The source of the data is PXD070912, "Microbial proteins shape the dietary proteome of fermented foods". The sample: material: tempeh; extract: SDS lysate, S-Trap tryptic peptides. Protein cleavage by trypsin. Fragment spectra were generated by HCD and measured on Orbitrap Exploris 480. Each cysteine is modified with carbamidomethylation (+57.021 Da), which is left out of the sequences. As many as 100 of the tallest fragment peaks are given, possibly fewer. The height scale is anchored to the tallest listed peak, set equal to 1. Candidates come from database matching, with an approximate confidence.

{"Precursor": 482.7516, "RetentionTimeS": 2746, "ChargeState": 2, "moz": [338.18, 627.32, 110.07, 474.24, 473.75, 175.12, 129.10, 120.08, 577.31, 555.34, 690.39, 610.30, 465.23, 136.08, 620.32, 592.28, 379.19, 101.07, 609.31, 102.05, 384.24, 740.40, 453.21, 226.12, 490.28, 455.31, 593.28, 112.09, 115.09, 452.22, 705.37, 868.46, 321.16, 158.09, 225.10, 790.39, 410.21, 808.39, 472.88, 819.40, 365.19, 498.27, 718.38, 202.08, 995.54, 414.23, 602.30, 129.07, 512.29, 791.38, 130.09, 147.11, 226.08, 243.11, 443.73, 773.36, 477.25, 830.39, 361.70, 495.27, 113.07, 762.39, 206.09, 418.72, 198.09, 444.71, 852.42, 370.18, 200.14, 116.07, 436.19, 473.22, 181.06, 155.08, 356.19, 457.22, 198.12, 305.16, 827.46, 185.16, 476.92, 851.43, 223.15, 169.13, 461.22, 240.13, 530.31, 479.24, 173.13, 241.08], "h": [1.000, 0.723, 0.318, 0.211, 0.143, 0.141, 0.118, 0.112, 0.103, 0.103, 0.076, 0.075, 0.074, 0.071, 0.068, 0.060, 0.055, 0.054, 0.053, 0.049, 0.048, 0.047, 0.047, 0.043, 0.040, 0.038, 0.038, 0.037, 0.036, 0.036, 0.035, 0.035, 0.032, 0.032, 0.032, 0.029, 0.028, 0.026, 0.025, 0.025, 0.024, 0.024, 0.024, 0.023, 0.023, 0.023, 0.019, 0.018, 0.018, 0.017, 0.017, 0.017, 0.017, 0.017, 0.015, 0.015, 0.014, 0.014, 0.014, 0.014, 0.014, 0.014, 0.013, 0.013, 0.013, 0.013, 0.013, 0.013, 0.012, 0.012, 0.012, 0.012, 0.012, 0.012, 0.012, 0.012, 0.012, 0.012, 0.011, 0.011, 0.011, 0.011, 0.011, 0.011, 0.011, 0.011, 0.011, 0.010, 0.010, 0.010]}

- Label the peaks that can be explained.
  338.18  y2
627.32  b5
474.24  p-NH3^2+
473.75  p-H2O^2+
175.12  y1
610.30  b5-NH3
136.08  imm Y
592.28  y4-NH3
101.07  a1
609.31  y4
384.24  NLR internal
453.21  y3
112.09  imm R-NH3
705.37  y5-NH3
321.16  y2-NH3
158.09  y1-NH3
225.10  b2-H2O
790.39  b6
410.21  y6-NH3^2+
819.40  y6-NH3
512.29  b4
226.08  b2-NH3
243.11  b2
773.36  b6-NH3
361.70  y5^2+
495.27  b4-NH3
762.39  a6
418.72  y6^2+
436.19  y3-NH3
356.19  b3
305.16  y4^2+

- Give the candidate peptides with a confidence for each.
  #1 QNLRDYR | confident, 99%

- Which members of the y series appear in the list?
  y1, y2, y3, y4, y5 and y6.

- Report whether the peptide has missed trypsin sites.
  1 found, after R4.

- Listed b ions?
  b2, b3, b4, b5 and b6.